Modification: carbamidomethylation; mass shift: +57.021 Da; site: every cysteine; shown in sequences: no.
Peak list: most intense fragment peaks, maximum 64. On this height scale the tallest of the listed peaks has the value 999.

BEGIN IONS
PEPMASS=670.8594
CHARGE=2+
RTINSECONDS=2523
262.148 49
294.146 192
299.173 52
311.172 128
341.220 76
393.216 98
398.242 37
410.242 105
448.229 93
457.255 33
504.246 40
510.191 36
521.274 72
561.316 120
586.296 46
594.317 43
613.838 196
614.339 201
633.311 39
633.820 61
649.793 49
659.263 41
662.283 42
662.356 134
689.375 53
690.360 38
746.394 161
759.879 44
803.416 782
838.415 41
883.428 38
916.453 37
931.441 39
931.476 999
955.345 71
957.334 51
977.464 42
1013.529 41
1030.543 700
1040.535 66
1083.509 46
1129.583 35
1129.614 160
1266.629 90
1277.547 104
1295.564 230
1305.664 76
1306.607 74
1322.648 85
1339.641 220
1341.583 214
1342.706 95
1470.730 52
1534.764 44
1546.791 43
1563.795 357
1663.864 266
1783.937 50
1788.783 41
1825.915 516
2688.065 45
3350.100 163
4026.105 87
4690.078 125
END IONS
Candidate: NPVVQGGQLWSR 99%
Theoretical neutral mass: 1339.6997 Da | Backbone bonds with an ion: 10 of 11 | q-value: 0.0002 | Neutral mass: 1339.704 Da
Fragment matches: 262.148 (y2) | 294.146 (b3-NH3) | 299.173 (internal GQL) | 311.172 (b3) | 393.216 (b4-NH3) | 410.242 (b4) | 448.229 (y3) | 521.274 (b5-NH3) | 561.316 (y4) | 613.838 (y11²⁺) | 614.339 (y11²⁺+i) | 689.375 (y5) | 746.394 (y6) | 803.416 (y7) | 931.476 (y8) | 1013.529 (y9-NH3) | 1030.543 (y9) | 1129.614 (y10)

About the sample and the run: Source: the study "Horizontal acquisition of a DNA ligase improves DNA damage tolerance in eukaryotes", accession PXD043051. Sample organism: Adineta vaga. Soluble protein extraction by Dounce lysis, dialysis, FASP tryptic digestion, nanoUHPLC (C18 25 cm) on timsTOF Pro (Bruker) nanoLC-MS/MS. Protein digestion was performed with trypsin. The mass spectrometer used for acquisition was timsTOF Pro.